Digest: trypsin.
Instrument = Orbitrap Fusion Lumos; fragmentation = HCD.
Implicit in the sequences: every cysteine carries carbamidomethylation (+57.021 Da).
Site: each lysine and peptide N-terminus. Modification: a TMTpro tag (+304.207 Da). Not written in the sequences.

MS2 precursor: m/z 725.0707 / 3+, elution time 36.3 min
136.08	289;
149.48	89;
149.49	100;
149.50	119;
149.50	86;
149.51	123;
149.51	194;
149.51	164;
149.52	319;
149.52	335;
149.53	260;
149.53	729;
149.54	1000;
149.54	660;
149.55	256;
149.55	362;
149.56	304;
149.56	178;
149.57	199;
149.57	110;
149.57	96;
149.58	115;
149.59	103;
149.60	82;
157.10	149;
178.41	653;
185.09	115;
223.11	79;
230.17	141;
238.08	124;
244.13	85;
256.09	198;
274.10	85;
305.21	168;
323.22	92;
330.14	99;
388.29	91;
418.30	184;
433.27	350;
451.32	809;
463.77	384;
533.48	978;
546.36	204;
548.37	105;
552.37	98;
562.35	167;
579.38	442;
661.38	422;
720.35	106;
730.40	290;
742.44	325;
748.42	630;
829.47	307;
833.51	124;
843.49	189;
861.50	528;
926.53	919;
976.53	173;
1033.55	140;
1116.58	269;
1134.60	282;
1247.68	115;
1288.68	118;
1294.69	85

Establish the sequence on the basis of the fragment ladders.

The precursor m/z of 725.0707 at charge 3+ translates to a neutral mass of 2172.190 Da.

The y ladder begins at 19.018 (water plus a proton) and is read from the C-terminus:
y1 451.32: +432.30 = K(+304.21)
y2 579.38: +128.06 = Q
y3 742.44: +163.06 = Y
y4 829.47: +87.03 = S
y5 926.53: +97.06 = P
From the final y ion to the full peptide (MH+): 1246.67 = residues left unassigned

b fragments, read from the N-terminus, starting with one proton (1.007):
b1 433.27: +432.26 = Q with the terminal +304.21
b2 546.36: +113.09 = L/I
b3 661.38: +115.02 = D
b4 748.42: +87.04 = S
b5 861.50: +113.08 = L/I
b6 976.53: +115.03 = perhaps D
b7 1033.55: +57.02 = G
b8 1134.60: +101.05 = T
b9 1247.68: +113.08 = L/I

Result: QLDSL<gap 115.03>GTLPSYQK, incomplete where a mass is shown. Any L could be I.

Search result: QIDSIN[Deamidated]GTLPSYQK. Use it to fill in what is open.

115.03 Da is N[Deamidated], whose residues add up to 115.027.
Whole peptide: calculated 2172.192 Da, measured 2172.190.

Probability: 0.99
Fragment matches:
451.32  y1 +K
579.38  y2 +Q
742.44  y3 +Y
829.47  y4 +S
926.53  y5 +P
463.77  y5²⁺
433.27  b1 +Q
546.36  b2 +I
661.38  b3 +D
748.42  b4 +S
861.50  b5 +I
976.53  b6 +N[Deamidated]
1033.55  b7 +G
1134.60  b8 +T
1247.68  b9 +L
562.35  y2-NH3
1294.69  y9-H2O
730.40  b4-H2O
843.49  b5-H2O
1116.58  b8-H2O
833.51  a5
157.10  PS-CO internal
185.09  PS internal
256.09  N[Deamidated]GT-H2O internal
274.10  N[Deamidated]GT internal
136.08  imm Y
305.21  whole tag